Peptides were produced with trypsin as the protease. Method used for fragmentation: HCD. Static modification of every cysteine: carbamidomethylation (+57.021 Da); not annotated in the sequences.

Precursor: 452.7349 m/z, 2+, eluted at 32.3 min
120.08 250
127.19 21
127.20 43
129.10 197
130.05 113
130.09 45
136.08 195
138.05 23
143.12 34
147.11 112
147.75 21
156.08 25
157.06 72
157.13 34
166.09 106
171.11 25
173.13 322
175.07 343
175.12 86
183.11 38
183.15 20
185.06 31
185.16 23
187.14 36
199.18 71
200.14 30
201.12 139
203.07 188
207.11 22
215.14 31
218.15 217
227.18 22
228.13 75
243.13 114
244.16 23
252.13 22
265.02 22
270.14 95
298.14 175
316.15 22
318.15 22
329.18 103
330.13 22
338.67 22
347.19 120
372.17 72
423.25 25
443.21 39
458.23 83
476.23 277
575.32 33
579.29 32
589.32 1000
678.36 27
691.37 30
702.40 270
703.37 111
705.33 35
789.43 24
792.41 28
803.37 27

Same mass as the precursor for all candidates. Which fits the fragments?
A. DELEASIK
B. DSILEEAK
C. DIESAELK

Answer: B (DSILEEAK).

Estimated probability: 99%
Marked peaks: {"y1-H2O": 129.10, "y1-NH3": 130.09, "y1": 147.11, "a2": 175.07, "b2-H2O": 185.06, "internal IL-CO": 199.18, "y2-H2O": 200.14, "y2-NH3": 201.12, "b2": 203.07, "internal LE-CO": 215.14, "y2": 218.15, "internal IL": 227.18, "internal LE": 243.13, "b3-H2O": 298.14, "b3": 316.15, "y3-H2O": 329.18, "internal EEA": 330.13, "y3": 347.19, "internal LEE": 372.17, "internal LEEA": 443.21, "y4-H2O": 458.23, "y4": 476.23, "y5": 589.32, "y6": 702.40, "y7": 789.43}